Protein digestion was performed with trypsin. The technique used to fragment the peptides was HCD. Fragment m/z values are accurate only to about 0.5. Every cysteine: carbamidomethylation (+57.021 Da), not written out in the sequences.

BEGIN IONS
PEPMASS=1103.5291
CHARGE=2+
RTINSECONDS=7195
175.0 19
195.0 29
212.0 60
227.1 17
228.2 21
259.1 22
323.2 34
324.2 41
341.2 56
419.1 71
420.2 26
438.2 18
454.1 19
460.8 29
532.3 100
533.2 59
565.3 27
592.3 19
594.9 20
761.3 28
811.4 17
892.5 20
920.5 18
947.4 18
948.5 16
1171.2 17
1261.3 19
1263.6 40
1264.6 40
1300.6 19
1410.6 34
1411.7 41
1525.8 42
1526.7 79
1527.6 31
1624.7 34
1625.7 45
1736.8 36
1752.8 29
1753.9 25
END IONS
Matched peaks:
| m/z | ion |
|---|---|
| 175.0 | y1 |
| 419.1 | y3 |
| 532.3 | y4 |
| 761.3 | y7 |
| 947.4 | y9 |
| 1263.6 | y13 |
| 1410.6 | y14 |
| 1525.8 | y15 |
| 1624.7 | y16 |
| 1752.8 | y17 |
| 212.0 | b2 |
| 341.2 | b3 |
| 454.1 | b4 |
| 594.9 | y12-H2O^2+ |
| 195.0 | b2-NH3 |
| 323.2 | b3-H2O |
| 565.3 | b5-NH3 |
| 420.2 | y3 iso1 |
| 1264.6 | y13 iso1 |
| 1753.9 | y17 iso1 |
Best hit: NPELQVDFGTGTGEGGDIPFR (85%) or another sequence or form (15%)
Bond coverage: 12 of 20; Precursor neutral mass: 2205.044 Da